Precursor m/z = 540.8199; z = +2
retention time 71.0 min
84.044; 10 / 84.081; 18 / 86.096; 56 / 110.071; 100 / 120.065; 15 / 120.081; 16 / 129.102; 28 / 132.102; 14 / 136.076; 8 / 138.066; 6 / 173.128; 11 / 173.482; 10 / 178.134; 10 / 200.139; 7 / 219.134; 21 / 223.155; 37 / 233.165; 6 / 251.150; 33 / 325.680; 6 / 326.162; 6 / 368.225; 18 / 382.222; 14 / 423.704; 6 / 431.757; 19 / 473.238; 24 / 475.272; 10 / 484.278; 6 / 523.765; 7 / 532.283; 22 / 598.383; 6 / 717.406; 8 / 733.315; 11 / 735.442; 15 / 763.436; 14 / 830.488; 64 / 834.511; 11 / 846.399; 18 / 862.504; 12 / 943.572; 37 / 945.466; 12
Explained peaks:
mz,ion
132.102,y1
219.134,y2
830.488,y7
943.572,y8
251.150,b2
325.680,b5²⁺
763.436,b6
382.222,b6²⁺
862.504,b7
431.757,b7²⁺
475.272,b8²⁺
223.155,a2
735.442,a6
834.511,a7
86.096,imm(L/I)
110.071,imm(H)
Peptide: HLWRGIVSI
Est. probability: 0.99
Could also be: -
Modifications: none; Matched intensity: 62%; Bond coverage: 6 of 8; Protein match: Multiple C2 and transmembrane domain-containing protein 1 (MCTP1, Q6DN14); Protein's organism: Homo sapiens; Observed mass: 1079.625 Da; Order not fixed by the main ion series: W3-G5

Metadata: The sample was sourced from Homo sapiens. Conditions of this sample: run type: fraction series; strain: SK-N-MC expressing HLA-A*02:01; material: cells; health: Ewing sarcoma; treatment: interferon gamma; dose: 100 IU/mL; time: 24 h; extract: HLA class I peptides (bb7.2 immunoprecipitation); fraction: 7. The samples were not digested with a protease. Instrument: Orbitrap Fusion; fragmentation: HCD.